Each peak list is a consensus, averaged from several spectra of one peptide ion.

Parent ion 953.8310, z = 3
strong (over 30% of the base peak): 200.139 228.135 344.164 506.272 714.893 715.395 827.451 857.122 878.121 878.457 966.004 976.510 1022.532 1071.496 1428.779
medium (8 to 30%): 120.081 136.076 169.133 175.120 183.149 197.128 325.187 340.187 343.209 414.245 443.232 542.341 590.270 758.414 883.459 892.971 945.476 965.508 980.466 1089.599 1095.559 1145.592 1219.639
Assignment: NLPVM(+15.99)VM(+15.99)LFEPQPLELFATDKAPAR
How sure: 99%
Monoisotopic mass: 2858.4711 Da
Matched intensity: 71%
From protein: Bifunctional riboflavin kinase/FMN adenylyltransferase (ribF, P0AG40)
Location: 47-71
Fragment assignments:
imm(F)	120.081
internal PV-28	169.133
y1	175.120
internal PV	197.128
a2	200.139
b2	228.135
b3	325.187
internal PLE	340.187
y3	343.209
internal PVM(+15.99)	344.164
y4	414.245
internal PVM(+15.99)V	443.232
y5	542.341
internal PVM(+15.99)VM(+15.99)	590.270
y13(2+)	714.893
y13(2+) M+1	715.395
y7	758.414
y15(2+)	827.451
y23(3+)	878.121
y23(3+) M+1	878.457
y16-17(2+)	883.459
y17(2+)	965.508
y17(2+) M+1	966.004
y9	976.510
y10	1089.599
y19(2+)	1095.559
y13	1428.779

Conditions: The sample was taken from Escherichia coli. MS2 fragmentation method: HCD.